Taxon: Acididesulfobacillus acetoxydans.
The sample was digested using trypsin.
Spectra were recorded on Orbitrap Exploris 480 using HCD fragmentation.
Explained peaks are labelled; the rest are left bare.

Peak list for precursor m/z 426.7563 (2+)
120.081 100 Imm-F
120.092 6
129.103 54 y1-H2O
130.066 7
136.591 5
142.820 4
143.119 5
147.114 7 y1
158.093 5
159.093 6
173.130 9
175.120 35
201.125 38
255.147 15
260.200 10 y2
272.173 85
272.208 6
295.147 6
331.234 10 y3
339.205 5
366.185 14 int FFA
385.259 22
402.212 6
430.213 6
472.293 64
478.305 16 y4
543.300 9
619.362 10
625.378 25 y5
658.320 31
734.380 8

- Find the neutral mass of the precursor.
  Using (m/z − 1.00728) × 2, the mass is 851.498 Da.

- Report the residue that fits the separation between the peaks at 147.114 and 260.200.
  Taking the difference yields 113.086, in agreement with leucine or isoleucine (L/I), residue mass 113.084.

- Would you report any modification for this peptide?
  No reportable modification.

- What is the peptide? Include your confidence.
  GGLFFALK (prob. 99%)
Probably mixed in: DLKWDFSIPR [z=3] - y1 (175.12), y2 (272.17), y3 (385.26), y4 (472.29), b4 (543.30), y5 (619.36)